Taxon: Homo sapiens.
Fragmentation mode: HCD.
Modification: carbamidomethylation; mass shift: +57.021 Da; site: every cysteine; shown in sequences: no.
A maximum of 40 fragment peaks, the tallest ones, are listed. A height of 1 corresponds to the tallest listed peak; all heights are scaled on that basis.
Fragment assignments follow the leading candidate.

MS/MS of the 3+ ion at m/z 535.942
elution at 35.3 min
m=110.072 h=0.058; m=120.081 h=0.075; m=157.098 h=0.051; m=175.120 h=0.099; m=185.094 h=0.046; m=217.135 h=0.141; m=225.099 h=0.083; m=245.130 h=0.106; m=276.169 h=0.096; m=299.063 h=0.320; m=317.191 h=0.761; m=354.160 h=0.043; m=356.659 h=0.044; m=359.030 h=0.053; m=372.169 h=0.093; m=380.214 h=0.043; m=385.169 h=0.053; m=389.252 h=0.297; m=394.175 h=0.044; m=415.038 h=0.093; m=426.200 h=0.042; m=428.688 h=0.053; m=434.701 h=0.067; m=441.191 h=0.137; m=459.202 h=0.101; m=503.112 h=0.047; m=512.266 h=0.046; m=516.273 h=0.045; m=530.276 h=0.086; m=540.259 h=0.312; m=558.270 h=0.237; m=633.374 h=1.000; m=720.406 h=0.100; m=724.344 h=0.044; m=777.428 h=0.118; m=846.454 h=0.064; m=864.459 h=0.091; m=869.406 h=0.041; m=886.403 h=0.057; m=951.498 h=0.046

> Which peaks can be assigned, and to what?
mz,ion
175.12,y1
276.17,y2
389.25,y3
633.37,y5
317.19,y5++
720.41,y6
777.43,y7
864.46,y8
951.50,y9
372.17,b3
459.20,b4
558.27,b5
886.40,b9
380.21,y7-H2O++
846.45,y8-H2O
354.16,b3-H2O
441.19,b4-H2O
540.26,b5-H2O
724.34,b7-H2O
434.70,b9-H2O++
530.28,a5
157.10,int(PS-CO)
185.09,int(PS)
217.14,int(PF-CO)
225.10,int(SH)
245.13,int(PF)
110.07,immonium H
120.08,immonium F

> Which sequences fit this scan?
FSHSVPSSGSPFITR 99%

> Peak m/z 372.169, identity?
The peak at m/z 372.169 is assigned to b3, which represents the first 3 residues (FSH), charge 1+.

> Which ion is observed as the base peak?
The peak at m/z 633.374 is the ion y5, which here means the last 5 residues (PFITR), charge 1+.